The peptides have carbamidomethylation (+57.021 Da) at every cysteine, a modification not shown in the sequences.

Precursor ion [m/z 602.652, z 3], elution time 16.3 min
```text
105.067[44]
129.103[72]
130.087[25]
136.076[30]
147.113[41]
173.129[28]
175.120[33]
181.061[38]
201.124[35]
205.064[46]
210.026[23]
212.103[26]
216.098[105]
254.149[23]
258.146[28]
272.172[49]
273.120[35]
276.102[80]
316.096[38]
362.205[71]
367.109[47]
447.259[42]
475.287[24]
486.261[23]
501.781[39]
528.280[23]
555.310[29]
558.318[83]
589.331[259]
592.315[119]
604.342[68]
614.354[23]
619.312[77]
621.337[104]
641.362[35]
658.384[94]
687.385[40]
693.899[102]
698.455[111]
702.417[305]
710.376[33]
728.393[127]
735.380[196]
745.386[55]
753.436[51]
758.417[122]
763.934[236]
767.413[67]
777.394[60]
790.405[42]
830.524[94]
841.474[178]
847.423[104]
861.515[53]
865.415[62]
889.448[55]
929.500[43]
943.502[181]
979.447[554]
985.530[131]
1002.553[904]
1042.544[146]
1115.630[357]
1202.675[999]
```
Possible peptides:
  SQGM(ox)ALSLGDKINLSQK, probability 99%
Modifications: oxidation on M4; Elemental formula: C75H132N22O27S; Bond coverage: 13 of 16; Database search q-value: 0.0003; Measured neutral mass: 1804.934 Da
Matched peaks:
y11	1202.675
y9	1002.553
y10	1115.630
y6	702.417
y5	589.331
y9-NH3	985.530
y14-H2O²⁺	758.417
b2	216.098
y13²⁺	693.899
y12²⁺	658.384
y7	830.524
y10²⁺	558.318
int. GM(ox)A	276.102
y1-H2O	129.103
y3	362.205
y14²⁺	767.413
int. GM(ox)	205.064
y1	147.113
y9²⁺	501.781
b3	273.120
int. LS	201.124
y2-NH3	258.146
int. LS-CO	173.129
y1-NH3	130.087
y4	475.287

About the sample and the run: Protein digestion was performed with trypsin.